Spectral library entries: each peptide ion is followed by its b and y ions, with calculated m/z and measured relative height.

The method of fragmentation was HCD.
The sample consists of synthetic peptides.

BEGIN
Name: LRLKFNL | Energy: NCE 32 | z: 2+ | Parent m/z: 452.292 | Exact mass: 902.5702
'790.493': 9 (y(6)) / '772.483': 12 (b(6)) / '658.440': 45 (b(5)) / '521.308': 3 (y(4)) / '511.371': 80 (b(4)) /
'395.750': 100 (y(6) 2+) / '386.745': 20 (b(6) 2+) / '383.277': 63 (b(3)) / '329.724': 21 (b(5) 2+) / '270.192': 8 (b(2)) /
'246.145': 21 (y(2)) / '132.102': 19 (y(1))
END

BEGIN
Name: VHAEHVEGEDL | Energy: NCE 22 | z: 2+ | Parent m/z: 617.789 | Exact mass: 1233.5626
'1103.475': 7 (b(10)) / '998.443': 40 (y(9)) / '988.448': 22 (b(9)) / '927.405': 3 (y(8)) / '859.406': 4 (b(8)) /
'802.384': 19 (b(7)) / '673.342': 14 (b(6)) / '661.304': 3 (y(6)) / '574.273': 5 (b(5)) / '568.254': 22 (y(10) 2+) /
'562.235': 10 (y(5)) / '552.241': 100 (b(10) 2+) / '494.728': 30 (b(9) 2+) / '437.214': 4 (b(4)) / '433.193': 8 (y(4)) /
'430.206': 3 (b(8) 2+) / '401.696': 5 (b(7) 2+) / '376.171': 3 (y(3)) / '308.172': 5 (b(3)) / '247.129': 23 (y(2)) /
'237.135': 30 (b(2)) / '132.102': 4 (y(1))
END

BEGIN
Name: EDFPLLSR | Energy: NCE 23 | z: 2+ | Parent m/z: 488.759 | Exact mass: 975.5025
'847.467': 2 (y(7)) / '732.440': 15 (y(6)) / '585.372': 92 (y(5)) / '488.319': 23 (y(4)) / '392.145': 8 (b(3)) /
'375.235': 26 (y(3)) / '366.724': 31 (y(6) 2+) / '293.190': 100 (y(5) 2+) / '262.151': 35 (y(2)) / '245.077': 26 (b(2)) /
'175.119': 3 (y(1))
END

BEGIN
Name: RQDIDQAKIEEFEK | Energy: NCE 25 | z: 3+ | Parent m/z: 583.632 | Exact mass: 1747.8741
'1068.580': 2 (b(9)) / '993.525': 10 (y(8)) / '955.496': 9 (b(8)) / '922.488': 22 (y(7)) / '827.401': 66 (b(7)) /
'801.892': 45 (b(13) 2+) / '796.894': 3 (y(13) 2+) / '794.393': 66 (y(6)) / '756.363': 37 (b(6)) / '737.370': 22 (b(12) 2+) /
'732.864': 3 (y(12) 2+) / '681.309': 40 (y(5)) / '675.351': 29 (y(11) 2+) / '663.836': 39 (b(11) 2+) / '628.305': 100 (b(5)) /
'618.809': 4 (y(10) 2+) / '599.315': 27 (b(10) 2+) / '561.295': 76 (y(9) 2+) / '534.793': 36 (b(9) 2+) / '513.278': 23 (b(4)) /
'497.266': 21 (y(8) 2+) / '478.251': 7 (b(8) 2+) / '461.748': 33 (y(7) 2+) / '423.224': 26 (y(3)) / '414.204': 9 (b(7) 2+) /
'400.194': 38 (b(3)) / '397.700': 8 (y(6) 2+) / '378.685': 12 (b(6) 2+) / '314.656': 11 (b(5) 2+) / '285.167': 4 (b(2)) /
'276.155': 17 (y(2)) / '257.143': 2 (b(4) 2+) / '147.113': 65 (y(1))
END

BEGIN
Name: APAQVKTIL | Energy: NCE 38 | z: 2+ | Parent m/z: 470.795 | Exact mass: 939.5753
'809.488': 2 (b(8)) / '772.493': 18 (y(7)) / '701.456': 9 (y(6)) / '696.404': 12 (b(7)) / '595.356': 8 (b(6)) /
'573.397': 17 (y(5)) / '474.329': 39 (y(4)) / '467.261': 18 (b(5)) / '435.276': 24 (y(8) 2+) / '368.193': 21 (b(4)) /
'348.706': 3 (b(7) 2+) / '346.234': 3 (y(3)) / '245.186': 16 (y(2)) / '240.134': 15 (b(3)) / '169.097': 100 (b(2)) /
'132.102': 38 (y(1))
END

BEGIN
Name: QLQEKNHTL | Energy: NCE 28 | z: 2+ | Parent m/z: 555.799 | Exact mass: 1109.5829
'982.532': 13 (y(8)) / '878.448': 13 (b(7)) / '869.448': 100 (y(7)) / '741.389': 57 (y(6)) / '612.346': 40 (y(5)) /
'499.251': 37 (b(4)) / '491.769': 20 (y(8) 2+) / '490.251': 83 (b(8) 2+) / '484.251': 17 (y(4)) / '439.728': 27 (b(7) 2+) /
'435.227': 20 (y(7) 2+) / '370.208': 37 (y(3)) / '242.150': 63 (b(2)) / '233.150': 63 (y(2)) / '132.102': 10 (y(1))
END

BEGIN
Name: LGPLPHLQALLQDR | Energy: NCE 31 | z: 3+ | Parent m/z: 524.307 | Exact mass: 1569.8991
'1190.664': 7 (y(10)) / '1093.611': 3 (y(9)) / '956.552': 16 (y(8)) / '927.541': 2 (b(9)) / '843.468': 13 (y(7)) /
'729.415': 58 (y(13) 2+) / '715.410': 13 (y(6)) / '700.904': 19 (y(12) 2+) / '652.378': 10 (y(11) 2+) / '644.373': 7 (y(5)) /
'615.361': 2 (b(6)) / '595.836': 100 (y(10) 2+) / '547.309': 17 (y(9) 2+) / '531.289': 13 (y(4)) / '418.204': 7 (y(3)) /
'290.146': 2 (y(2)) / '268.166': 3 (b(3)) / '175.119': 5 (y(1)) / '171.113': 7 (b(2))
END

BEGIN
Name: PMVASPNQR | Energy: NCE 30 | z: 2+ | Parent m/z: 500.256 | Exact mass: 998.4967
'902.451': 39 (y(8)) / '771.411': 100 (y(7)) / '672.342': 77 (y(6)) / '601.305': 35 (y(5)) / '514.273': 23 (y(4)) /
'486.238': 3 (b(5)) / '399.206': 5 (b(4)) / '328.169': 21 (b(3)) / '303.178': 3 (y(2)) / '229.101': 67 (b(2)) /
'175.119': 5 (y(1))
END

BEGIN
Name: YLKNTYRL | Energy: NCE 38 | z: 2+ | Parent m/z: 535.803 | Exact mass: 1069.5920
'907.536': 17 (y(7)) / '794.452': 99 (y(6)) / '666.357': 100 (y(5)) / '552.314': 24 (y(4)) / '454.272': 5 (y(7) 2+) /
'451.266': 7 (y(3)) / '397.730': 22 (y(6) 2+) / '288.203': 3 (y(2)) / '277.155': 7 (b(2)) / '132.102': 2 (y(1))
END

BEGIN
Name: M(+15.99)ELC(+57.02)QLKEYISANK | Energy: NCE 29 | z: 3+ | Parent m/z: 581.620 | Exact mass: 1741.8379
'1065.594': 15 (y(9)) / '952.510': 24 (y(8)) / '824.415': 50 (y(7)) / '798.409': 39 (y(13) 2+) / '733.887': 100 (y(12) 2+) /
'695.372': 37 (y(6)) / '677.345': 87 (y(11) 2+) / '597.330': 7 (y(10) 2+) / '533.301': 20 (y(9) 2+) / '532.309': 43 (y(5)) /
'524.744': 4 (b(8) 2+) / '476.759': 20 (y(8) 2+) / '419.225': 70 (y(4)) / '390.169': 15 (b(3)) / '332.193': 7 (y(3)) /
'277.085': 24 (b(2)) / '261.156': 28 (y(2)) / '147.113': 30 (y(1)) / '131.081': 2 (y(2) 2+)
END

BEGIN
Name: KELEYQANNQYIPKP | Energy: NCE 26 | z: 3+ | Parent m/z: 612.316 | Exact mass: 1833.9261
'1090.516': 3 (b(9)) / '1044.547': 7 (y(9)) / '976.473': 8 (b(8)) / '973.510': 9 (y(8)) / '862.430': 13 (b(7)) /
'859.467': 10 (y(7)) / '791.393': 20 (b(6)) / '747.865': 5 (b(12) 2+) / '745.424': 8 (y(6)) / '691.323': 18 (b(11) 2+) /
'668.338': 3 (y(11) 2+) / '663.335': 18 (b(5)) / '617.366': 30 (y(5)) / '609.791': 29 (b(10) 2+) / '545.762': 18 (b(9) 2+) /
'500.271': 19 (b(4)) / '488.740': 3 (b(8) 2+) / '454.302': 23 (y(4)) / '431.719': 3 (b(7) 2+) / '430.237': 3 (y(7) 2+) /
'396.200': 10 (b(6) 2+) / '371.229': 9 (b(3)) / '341.218': 100 (y(3)) / '244.166': 14 (y(2)) / '171.113': 2 (y(3) 2+) /
'116.071': 31 (y(1))
END

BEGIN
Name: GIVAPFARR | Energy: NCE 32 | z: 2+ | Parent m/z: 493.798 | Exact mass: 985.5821
'816.484': 23 (y(7)) / '812.478': 19 (b(8)) / '717.415': 48 (y(6)) / '646.378': 100 (y(5)) / '549.326': 6 (y(4)) /
'465.288': 7 (y(8) 2+) / '408.746': 50 (y(7) 2+) / '402.257': 3 (y(3)) / '359.211': 59 (y(6) 2+) / '341.218': 11 (b(4)) /
'331.220': 3 (y(2)) / '323.693': 66 (y(5) 2+) / '270.181': 89 (b(3)) / '175.119': 68 (y(1)) / '171.113': 60 (b(2))
END

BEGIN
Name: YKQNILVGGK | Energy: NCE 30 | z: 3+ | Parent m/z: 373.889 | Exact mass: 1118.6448
'760.435': 2 (b(6)) / '647.351': 14 (b(5)) / '534.267': 23 (b(4)) / '473.308': 35 (y(5)) / '420.224': 7 (b(3)) /
'360.224': 83 (y(4)) / '324.179': 2 (b(5) 2+) / '292.166': 9 (b(2)) / '267.637': 2 (b(4) 2+) / '261.156': 100 (y(3)) /
'237.158': 1 (y(5) 2+) / '204.134': 30 (y(2)) / '180.616': 3 (y(4) 2+) / '147.113': 25 (y(1))
END